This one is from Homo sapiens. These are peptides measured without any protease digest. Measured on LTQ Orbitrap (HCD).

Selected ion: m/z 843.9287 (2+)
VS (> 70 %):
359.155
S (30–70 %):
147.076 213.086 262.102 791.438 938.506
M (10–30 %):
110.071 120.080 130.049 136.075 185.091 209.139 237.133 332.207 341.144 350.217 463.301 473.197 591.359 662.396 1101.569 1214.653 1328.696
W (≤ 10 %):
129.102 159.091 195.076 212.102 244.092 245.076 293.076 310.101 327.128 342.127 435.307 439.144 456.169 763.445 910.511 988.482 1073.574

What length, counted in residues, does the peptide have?
It has 14 residues.

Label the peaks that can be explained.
{"147.076": "y1", "262.102": "y2", "359.155": "y3", "473.197": "y4", "237.133": "b2", "350.217": "b3", "463.301": "b4", "591.359": "b5", "662.396": "b6", "791.438": "b7", "938.506": "b8", "1101.569": "b9", "1214.653": "b10", "1328.696": "b11", "130.049": "y1-NH3", "244.092": "y2-H2O", "245.076": "y2-NH3", "341.144": "y3-H2O", "342.127": "y3-NH3", "456.169": "y4-NH3", "332.207": "b3-H2O", "209.139": "a2", "435.307": "a4", "763.445": "a7", "910.511": "a8", "1073.574": "a9", "185.091": "PD-CO internal", "212.102": "NP internal", "213.086": "PD internal", "327.128": "NPD internal", "110.071": "H immonium", "120.080": "F immonium", "136.075": "Y immonium"}

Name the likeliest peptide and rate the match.
HVIIQAEFYLNPDQ (99%)

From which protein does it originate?
HLA class II histocompatibility antigen, DR alpha chain (HLA-DRA, P01903), residues 30 to 43.

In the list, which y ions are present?
y1, y2, y3 and y4.